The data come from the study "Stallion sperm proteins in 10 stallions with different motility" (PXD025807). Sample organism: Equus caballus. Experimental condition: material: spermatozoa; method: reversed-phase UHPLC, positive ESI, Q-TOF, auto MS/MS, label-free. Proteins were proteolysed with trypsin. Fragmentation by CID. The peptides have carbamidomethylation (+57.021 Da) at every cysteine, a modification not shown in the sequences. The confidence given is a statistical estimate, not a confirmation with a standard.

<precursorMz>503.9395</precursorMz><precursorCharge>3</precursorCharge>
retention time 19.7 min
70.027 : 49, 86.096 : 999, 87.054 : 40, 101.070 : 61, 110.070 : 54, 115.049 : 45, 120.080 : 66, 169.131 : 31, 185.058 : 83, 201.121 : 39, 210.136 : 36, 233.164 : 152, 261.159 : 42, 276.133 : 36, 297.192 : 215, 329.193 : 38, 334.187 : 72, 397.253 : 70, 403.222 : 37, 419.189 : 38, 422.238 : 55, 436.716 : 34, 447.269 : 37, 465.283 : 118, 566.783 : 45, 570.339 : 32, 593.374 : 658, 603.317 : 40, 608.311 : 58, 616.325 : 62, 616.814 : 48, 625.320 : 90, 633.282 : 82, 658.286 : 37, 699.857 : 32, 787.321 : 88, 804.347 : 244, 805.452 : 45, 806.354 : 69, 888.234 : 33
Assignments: 397.253 (y3 +HLK), 593.374 (y5 +PV), 297.192 (y5++), 625.320 (y11++), 261.159 (b2 +LF), 633.282 (b5 +QED), 804.347 (b7 +NG), 616.325 (y11-H2O++), 787.321 (b7-NH3), 233.164 (a2), 276.133 (int FQ), 334.187 (int PVH), 447.269 (int IPVH), 86.096 (L/I immonium), 87.054 (N immonium), 101.070 (Q immonium), 110.070 (H immonium), 120.080 (F immonium)
Best hit: LFQEDNGIPVHLK
Reliability: fairly confident
Molecular formula: C69H108N18O20; Monoisotopic mass: 1508.7987 Da; Precursor error: -1.4 ppm; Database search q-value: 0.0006; Measured neutral mass: 1508.797 Da; Order not shown by the fragments: L1-F2, Q3-D5, N6-G7, P9-V10, H11-K13